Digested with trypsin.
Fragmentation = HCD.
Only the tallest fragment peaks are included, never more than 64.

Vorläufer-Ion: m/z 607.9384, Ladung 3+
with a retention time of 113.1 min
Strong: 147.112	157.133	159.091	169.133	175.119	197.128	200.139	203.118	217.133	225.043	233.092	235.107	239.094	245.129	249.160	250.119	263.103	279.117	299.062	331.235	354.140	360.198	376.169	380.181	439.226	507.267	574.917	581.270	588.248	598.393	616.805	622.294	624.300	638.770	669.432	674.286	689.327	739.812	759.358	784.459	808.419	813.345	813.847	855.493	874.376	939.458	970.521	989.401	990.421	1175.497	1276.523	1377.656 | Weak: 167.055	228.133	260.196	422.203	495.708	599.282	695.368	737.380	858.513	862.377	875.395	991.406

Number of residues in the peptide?
15 residues.

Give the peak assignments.
y1 at 175.12, y3 at 360.20, y4 at 507.27, y5 at 622.29, y6 at 759.36, y6²⁺ at 380.18, y7 at 874.38, y8 at 989.40, y9 at 1175.50, y9²⁺ at 588.25, y10 at 1276.52, y10²⁺ at 638.77, y11²⁺ at 674.29, y12²⁺ at 739.81, y13²⁺ at 813.35, y14³⁺ at 574.92, b2 at 197.13, a2 at 169.13, int(PFM) at 376.17, immonium W at 159.09, y13²⁺ isotope at 813.85

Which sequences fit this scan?
1) VPFMATWDDHDFGQR (0.99)